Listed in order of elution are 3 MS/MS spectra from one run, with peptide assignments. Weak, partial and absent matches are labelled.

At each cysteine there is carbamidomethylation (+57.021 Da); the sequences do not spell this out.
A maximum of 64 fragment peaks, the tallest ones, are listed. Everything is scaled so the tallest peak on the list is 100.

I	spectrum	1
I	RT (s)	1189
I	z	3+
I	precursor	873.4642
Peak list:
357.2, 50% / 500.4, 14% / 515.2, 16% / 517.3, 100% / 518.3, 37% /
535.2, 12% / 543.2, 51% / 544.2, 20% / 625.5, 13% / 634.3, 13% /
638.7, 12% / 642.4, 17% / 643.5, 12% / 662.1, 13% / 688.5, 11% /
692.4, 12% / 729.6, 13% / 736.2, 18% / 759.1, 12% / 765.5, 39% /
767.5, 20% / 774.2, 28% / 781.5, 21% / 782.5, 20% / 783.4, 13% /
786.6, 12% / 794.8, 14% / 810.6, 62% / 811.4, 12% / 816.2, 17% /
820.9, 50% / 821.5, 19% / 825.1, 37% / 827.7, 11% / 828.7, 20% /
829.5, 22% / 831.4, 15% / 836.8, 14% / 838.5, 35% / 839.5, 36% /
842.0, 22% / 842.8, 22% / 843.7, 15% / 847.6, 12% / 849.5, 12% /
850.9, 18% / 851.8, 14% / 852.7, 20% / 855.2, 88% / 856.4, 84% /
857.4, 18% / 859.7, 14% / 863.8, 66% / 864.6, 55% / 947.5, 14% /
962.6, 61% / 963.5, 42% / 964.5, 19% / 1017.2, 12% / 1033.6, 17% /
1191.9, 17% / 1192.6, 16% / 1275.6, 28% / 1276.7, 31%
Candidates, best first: no reliable match

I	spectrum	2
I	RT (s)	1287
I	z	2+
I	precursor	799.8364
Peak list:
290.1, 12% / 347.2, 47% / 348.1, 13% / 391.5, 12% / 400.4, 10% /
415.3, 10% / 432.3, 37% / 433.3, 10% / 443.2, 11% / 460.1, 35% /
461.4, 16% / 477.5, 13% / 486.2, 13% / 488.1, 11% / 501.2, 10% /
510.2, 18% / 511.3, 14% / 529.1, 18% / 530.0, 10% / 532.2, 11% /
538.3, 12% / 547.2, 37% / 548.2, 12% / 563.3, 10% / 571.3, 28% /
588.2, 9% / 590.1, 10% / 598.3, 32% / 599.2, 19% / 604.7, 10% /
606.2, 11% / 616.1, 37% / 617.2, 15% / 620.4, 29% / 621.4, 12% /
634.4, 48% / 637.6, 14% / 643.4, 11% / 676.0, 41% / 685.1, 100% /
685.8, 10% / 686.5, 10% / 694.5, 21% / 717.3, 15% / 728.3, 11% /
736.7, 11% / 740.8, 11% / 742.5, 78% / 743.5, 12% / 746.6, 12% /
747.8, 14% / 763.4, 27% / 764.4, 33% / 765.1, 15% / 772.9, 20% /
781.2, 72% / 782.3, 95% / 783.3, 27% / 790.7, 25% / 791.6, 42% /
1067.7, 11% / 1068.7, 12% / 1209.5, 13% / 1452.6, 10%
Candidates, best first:
- DDEGDDEERFPFK [0.90]
Protein's organism: Leishmania infantum; Order not shown by the fragments: G4-D5, D6-E8, P11-F12
Annotation: 391.5 y3 | 532.2 b5 | 538.3 y4 | 620.4 y10++ | 685.1 y11++ | 694.5 y5 | 742.5 y12++ | 790.7 prec-H2O++ | 1067.7 y8 | 1452.6 b12

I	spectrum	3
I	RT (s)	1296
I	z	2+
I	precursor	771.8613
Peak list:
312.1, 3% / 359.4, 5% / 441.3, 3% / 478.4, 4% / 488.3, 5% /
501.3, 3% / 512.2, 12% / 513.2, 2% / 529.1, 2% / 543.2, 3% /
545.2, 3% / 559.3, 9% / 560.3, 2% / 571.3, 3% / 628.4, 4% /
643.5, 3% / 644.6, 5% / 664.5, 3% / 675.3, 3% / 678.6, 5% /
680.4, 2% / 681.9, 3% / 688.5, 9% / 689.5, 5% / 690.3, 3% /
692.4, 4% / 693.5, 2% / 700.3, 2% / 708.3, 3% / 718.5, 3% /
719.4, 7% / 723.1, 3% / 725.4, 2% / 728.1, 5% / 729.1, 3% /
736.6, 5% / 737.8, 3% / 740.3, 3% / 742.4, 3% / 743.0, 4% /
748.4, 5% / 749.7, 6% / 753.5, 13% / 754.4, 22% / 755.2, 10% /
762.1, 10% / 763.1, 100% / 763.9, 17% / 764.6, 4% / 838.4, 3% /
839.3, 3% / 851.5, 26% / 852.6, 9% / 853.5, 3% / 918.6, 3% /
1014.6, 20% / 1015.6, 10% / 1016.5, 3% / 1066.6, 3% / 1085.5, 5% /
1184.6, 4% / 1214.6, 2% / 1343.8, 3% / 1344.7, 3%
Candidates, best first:
- QAEEAYYEAEIAR [0.99]
Protein's organism: Leishmania infantum; Order not shown by the fragments: Q1-A2, E4-A5, I11-R13
Annotation: 312.1 b3-NH3 | 359.4 y3 | 441.3 b4-NH3 | 488.3 y4 | 501.3 a5 | 512.2 b5-NH3 | 513.2 b5-NH3 isotope | 559.3 y5 | 560.3 y5 isotope | 675.3 b6-NH3 | 688.5 y6 | 689.5 y6 isotope | 692.4 b6 | 693.5 b6 isotope | 763.1 prec-H2O++ | 838.4 b7-NH3 | 851.5 y7 | 852.6 y7 isotope | 1014.6 y8 | 1015.6 y8 isotope | 1184.6 b10 | 1214.6 y10 | 1343.8 y11

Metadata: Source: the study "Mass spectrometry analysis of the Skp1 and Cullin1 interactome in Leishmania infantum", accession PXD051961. Sample source (organism): Leishmania infantum. Affinity purification–mass spectrometry was used to define the interactomes of the Cullin-1-RING ligase components SKP1 and CUL1 in Leishmania infantum promastigotes. Lines expressing endogenously tagged 3xmyc-mCherry::SKP1 or 3xmyc-mCherry::CUL1 (three replicates each) were immunoprecipitated with anti-myc beads and compared to the untagged parental Cas9 T7 line (two replicates) as a negative control. Promastigote NP-40 lysates (20 mg protein) immunoprecipitated with anti-myc beads, on-bead trypsin digestion, C18 StageTip desalting; EASY-nLC PicoFrit C18 65 min gradient, Orbitrap Velos DDA top20 CID; Proteome Discoverer/Sequest. Enzymatic digestion was performed using trypsin. Precursors were fragmented using CID; instrument: LTQ Orbitrap Velos. Fragments were measured at unit resolution, so match them within 0.5 m/z.